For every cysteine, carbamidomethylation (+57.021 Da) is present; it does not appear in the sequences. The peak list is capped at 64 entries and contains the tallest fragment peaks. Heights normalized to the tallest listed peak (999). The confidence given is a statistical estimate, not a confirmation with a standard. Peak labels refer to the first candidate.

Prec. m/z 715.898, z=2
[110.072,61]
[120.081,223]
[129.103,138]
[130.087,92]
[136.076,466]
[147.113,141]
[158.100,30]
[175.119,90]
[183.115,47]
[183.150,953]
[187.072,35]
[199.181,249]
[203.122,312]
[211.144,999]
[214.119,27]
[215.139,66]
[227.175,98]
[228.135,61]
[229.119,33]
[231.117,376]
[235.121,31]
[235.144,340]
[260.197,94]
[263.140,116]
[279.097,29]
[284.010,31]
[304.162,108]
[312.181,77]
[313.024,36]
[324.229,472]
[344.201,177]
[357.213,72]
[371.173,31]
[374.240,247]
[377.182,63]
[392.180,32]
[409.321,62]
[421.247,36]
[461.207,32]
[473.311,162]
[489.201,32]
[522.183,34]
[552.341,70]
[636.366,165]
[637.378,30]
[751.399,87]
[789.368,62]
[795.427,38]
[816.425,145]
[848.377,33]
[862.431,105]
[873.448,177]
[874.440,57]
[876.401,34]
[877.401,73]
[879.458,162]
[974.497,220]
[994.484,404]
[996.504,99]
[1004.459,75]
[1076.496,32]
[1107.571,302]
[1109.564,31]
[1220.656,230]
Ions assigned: [(147.113, "y(1) +K"), (260.197, "y(2) +L"), (374.240, "y(3) +N"), (473.311, "y(4) +V"), (751.399, "y(6) +DY"), (879.458, "y(7) +Q"), (994.484, "y(8) +D"), (1107.571, "y(9) +L"), (1220.656, "y(10) +L"), (211.144, "b(2) +PL"), (324.229, "b(3) +L"), (552.341, "b(5) +LD"), (795.427, "b(7) +QD"), (129.103, "y(1)-H2O"), (130.087, "y(1)-NH3"), (357.213, "y(3)-NH3"), (862.431, "y(7)-NH3"), (183.150, "a(2)"), (199.181, "int(LL-CO)"), (214.119, "int(VN)"), (227.175, "int(LL)"), (228.135, "int(NL)"), (229.119, "int(LD)"), (235.144, "int(YV-CO)"), (263.140, "int(YV)"), (279.097, "int(DY)"), (377.182, "int(YVN)"), (522.183, "int(DQDY)"), (136.076, "Y immonium")]
Best candidate: PLLLDQDYVNLK
Confidence in the match: 99%
Runners-up: nothing close
Mods: none
Calculated mass: 1429.7817 Da
Observed mass: 1429.781 Da

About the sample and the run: Species of origin: Homo sapiens. The method of fragmentation was HCD.